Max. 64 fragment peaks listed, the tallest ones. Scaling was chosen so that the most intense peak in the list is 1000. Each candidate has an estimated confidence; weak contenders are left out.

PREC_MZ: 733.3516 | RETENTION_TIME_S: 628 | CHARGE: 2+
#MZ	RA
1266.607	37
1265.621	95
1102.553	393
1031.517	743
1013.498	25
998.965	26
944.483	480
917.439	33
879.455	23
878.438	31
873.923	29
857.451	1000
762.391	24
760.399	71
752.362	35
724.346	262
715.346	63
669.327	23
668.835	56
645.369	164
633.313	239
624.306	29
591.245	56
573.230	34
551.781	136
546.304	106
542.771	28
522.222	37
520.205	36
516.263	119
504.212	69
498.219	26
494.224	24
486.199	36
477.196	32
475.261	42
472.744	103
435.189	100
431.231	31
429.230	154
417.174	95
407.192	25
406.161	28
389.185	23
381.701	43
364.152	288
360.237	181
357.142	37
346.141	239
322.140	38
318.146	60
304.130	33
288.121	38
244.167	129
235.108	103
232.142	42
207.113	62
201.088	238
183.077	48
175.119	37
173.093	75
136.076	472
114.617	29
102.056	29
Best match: EAYASSPDVADKGR
How sure: 99%
Formula: C61H96N18O24
Theoretical neutral mass: 1464.6845 Da
Mass error: +2.8 ppm
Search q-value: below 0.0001
Protein: Transcription antitermination protein NusB (nusB, Q72CT6)
Neutral mass: 1464.689 Da
Stretches of unproven order: none
Fragment ions: {"857.451": "y8", "1031.517": "y10", "944.483": "y9", "136.076": "imm Y", "1102.553": "y11", "364.152": "b3", "724.346": "parent-H2O 2+", "633.313": "y12 2+", "346.141": "b3-H2O", "201.088": "b2", "360.237": "y3", "645.369": "y6", "429.230": "y8 2+", "551.781": "y11 2+", "516.263": "y10 2+", "546.304": "y5", "472.744": "y9 2+", "235.108": "internal AY", "435.189": "b4", "1265.621": "y12", "173.093": "a2", "760.399": "y7", "504.212": "b5-H2O", "207.113": "internal AY-CO", "591.245": "b6-H2O", "668.835": "y13 2+", "183.077": "b2-H2O", "232.142": "y2", "475.261": "y4", "322.140": "internal YAS", "522.222": "b5", "175.119": "y1", "304.130": "internal YAS-H2O", "624.306": "y12-H2O 2+", "102.056": "a1", "542.771": "y11-H2O 2+", "498.219": "internal PDVAD", "407.192": "a4", "1013.498": "y10-H2O", "494.224": "a5"}

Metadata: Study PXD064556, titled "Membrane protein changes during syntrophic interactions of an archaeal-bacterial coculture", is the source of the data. The study's record names Nitratidesulfovibrio vulgaris str. Hildenborough and Methanococcus maripaludis S2. Sample conditions: material: whole cells; medium: CCMA medium, anaerobic, 37 °C; time: stationary phase. Enzymatic digestion was performed using trypsin. The spectra come from Orbitrap Exploris 480, and fragmentation was by HCD.